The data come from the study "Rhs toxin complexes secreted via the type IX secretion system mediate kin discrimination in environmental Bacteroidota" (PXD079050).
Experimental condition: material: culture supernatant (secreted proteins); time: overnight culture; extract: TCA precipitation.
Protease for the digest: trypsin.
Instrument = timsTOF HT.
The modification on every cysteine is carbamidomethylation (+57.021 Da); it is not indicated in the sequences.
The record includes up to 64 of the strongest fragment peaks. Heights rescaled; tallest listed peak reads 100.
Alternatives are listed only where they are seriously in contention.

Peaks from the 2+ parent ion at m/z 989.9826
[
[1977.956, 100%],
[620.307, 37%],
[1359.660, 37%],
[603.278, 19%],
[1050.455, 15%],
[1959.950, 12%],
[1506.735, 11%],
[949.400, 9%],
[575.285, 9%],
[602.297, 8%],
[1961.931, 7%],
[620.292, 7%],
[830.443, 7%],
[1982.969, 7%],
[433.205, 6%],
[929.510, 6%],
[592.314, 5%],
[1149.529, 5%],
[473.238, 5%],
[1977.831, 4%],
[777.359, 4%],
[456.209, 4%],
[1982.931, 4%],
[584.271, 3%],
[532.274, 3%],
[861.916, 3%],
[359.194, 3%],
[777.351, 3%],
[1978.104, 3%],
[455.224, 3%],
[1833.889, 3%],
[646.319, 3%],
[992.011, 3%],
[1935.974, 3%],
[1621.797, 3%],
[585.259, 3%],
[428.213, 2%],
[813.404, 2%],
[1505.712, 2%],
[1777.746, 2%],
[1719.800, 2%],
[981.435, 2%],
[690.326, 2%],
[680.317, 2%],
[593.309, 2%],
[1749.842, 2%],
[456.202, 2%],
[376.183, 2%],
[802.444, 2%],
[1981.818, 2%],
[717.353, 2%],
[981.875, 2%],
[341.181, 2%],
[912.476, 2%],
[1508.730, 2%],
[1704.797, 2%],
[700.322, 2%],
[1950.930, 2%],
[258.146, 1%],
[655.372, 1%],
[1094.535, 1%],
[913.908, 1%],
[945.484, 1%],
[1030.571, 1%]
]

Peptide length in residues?
19 residues.

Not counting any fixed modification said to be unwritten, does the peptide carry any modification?
No modification to report.

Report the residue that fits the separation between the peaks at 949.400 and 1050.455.
The difference is 101.055, which corresponds to threonine (T), residue mass 101.048.

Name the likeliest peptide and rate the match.
SGLTNFPIVTGDMNVGDNK
Est. probability: 99%

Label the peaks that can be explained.
258.146 (b3); 341.181 (b4-H2O); 359.194 (b4); 376.183 (y3); 433.205 (y4); 455.224 (b5-H2O); 456.209 (b5-NH3); 473.238 (b5); 532.274 (y5); 592.314 (a6); 602.297 (b6-H2O); 603.278 (b6-NH3); 620.307 (b6); 646.319 (y6); 717.353 (b7); 777.359 (y7); 802.444 (a8); 830.443 (b8); 912.476 (b9-NH3); 929.510 (b9); 949.400 (y9); 1030.571 (b10); 1050.455 (y10); 1149.529 (y11); 1359.660 (y13); 1506.735 (y14); 1704.797 (y16-NH3)

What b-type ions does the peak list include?
b3, b4, b5, b6, b7, b8, b9 and b10.

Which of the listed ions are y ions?
y3, y4, y5, y6, y7, y9, y10, y11, y13 and y14.

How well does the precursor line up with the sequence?
The error is +2.0 ppm, given a calculated m/z of 989.9806.